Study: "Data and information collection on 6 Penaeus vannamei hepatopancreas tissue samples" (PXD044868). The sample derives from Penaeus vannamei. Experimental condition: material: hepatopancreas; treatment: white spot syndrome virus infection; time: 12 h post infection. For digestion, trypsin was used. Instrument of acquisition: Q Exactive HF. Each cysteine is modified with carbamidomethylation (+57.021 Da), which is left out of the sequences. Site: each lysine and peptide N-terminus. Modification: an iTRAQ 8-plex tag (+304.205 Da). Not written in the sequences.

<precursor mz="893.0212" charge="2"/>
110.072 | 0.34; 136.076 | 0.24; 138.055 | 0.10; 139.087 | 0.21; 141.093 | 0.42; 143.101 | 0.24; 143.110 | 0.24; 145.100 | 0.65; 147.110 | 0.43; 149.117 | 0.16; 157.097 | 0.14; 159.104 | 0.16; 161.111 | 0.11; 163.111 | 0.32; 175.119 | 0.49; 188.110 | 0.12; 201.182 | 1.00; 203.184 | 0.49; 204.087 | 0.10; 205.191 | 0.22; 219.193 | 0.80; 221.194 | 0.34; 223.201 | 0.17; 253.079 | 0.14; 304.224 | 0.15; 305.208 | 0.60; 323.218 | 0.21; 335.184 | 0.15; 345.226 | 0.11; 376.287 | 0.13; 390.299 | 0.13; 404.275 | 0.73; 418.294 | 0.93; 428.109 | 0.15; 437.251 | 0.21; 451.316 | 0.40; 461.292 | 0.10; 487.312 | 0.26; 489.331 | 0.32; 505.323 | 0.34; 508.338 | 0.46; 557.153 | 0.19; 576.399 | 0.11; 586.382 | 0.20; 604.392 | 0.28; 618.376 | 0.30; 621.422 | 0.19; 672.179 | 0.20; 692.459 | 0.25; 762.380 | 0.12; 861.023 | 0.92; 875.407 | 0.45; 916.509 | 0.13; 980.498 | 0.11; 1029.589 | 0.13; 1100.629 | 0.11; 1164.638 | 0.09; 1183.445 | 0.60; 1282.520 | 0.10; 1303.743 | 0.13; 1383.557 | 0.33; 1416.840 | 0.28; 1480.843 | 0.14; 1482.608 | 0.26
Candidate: LAEM[+15.9949]GSAIALGK - 99%
Modified residues: oxidation on M4
Elemental formula: C64[13C]14H137N19[15N]2O23S
Calculated mass: 1784.0327 Da
Explained intensity: 24%
Bonds covered: 8 of 11
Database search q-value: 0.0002
Measured neutral mass: 1784.028 Da
Order not shown by the fragments: M4-A7
Assigned peaks:
a1 390.30
b1 418.29
y1 451.32
b2 489.33
y2 508.34
y3-17 604.39
b3 618.38
y3 621.42
y4 692.46
p-64(2+) 861.02
b7 980.50
b8-64 1029.59
y11-64 1303.74